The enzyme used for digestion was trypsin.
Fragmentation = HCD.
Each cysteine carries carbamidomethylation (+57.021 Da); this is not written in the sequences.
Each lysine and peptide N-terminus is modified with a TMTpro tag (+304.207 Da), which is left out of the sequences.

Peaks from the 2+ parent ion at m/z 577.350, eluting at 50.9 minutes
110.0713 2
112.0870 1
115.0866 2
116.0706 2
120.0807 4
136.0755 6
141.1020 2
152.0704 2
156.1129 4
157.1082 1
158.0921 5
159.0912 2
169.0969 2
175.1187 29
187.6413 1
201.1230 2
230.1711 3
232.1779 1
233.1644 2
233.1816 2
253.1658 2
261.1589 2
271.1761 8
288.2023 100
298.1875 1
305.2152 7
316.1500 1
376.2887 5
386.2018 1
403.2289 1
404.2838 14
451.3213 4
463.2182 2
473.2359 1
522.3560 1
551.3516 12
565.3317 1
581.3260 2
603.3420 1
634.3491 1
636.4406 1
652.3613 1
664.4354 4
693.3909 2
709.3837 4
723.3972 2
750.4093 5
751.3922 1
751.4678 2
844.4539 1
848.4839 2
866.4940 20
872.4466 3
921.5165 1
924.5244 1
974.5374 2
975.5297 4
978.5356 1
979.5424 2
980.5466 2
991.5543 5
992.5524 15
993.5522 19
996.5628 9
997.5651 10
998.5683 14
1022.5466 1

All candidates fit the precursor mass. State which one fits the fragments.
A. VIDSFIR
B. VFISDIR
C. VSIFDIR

B

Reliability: 99%
Peak annotations: 112.0870 (Imm-R-NH3), 120.0807 (Imm-F), 157.1082 (y1-H2O), 158.0921 (y1-NH3), 175.1187 (y1), 201.1230 (internal-IS), 233.1644 (internal-FI-CO), 261.1589 (internal-FI), 271.1761 (y2-NH3), 288.2023 (y2), 305.2152 (tag ion), 316.1500 (internal-ISD), 376.2887 (a1), 386.2018 (y3-NH3), 403.2289 (y3), 404.2838 (b1), 463.2182 (internal-FISD), 473.2359 (y4-NH3), 551.3516 (b2), 603.3420 (y5), 636.4406 (a3), 664.4354 (b3), 750.4093 (y6), 751.4678 (b4), 848.4839 (b5-H2O), 866.4940 (b5)